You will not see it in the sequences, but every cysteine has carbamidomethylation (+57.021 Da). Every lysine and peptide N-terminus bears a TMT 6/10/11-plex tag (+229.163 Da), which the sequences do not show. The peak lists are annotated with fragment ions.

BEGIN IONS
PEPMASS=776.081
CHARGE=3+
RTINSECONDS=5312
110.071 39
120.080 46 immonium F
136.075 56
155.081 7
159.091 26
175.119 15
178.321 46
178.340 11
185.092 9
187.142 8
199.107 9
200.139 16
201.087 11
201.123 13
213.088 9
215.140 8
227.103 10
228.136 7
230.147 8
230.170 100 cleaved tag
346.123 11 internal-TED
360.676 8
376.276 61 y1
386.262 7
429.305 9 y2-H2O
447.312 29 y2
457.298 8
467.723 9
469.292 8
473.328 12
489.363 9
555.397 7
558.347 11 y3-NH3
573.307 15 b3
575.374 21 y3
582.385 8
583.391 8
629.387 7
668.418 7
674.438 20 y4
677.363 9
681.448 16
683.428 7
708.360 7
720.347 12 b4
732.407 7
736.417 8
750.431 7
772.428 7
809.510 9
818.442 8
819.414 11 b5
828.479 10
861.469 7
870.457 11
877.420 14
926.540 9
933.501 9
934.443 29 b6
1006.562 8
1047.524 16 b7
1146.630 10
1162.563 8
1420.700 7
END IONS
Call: EVDM[Oxidation]VDITEDFLVQAK
Confidence in the match: 99%
Modifications: oxidation on M4
Chemical formula: C97[13C]8H170N20[15N]2O34S
Bonds covered: 9 of 15
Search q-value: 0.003
Protein's organism: Homo sapiens
Measured neutral mass: 2325.221 Da
Stretches of unproven order: E1-D3, T8-L12

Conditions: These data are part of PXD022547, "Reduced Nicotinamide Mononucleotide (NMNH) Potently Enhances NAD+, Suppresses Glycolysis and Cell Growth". The sample analysed here came from Homo sapiens. Sample details: material: cultured cells. Cleavage enzyme: trypsin. MS2 spectra: HCD, acquired on Orbitrap Fusion Lumos.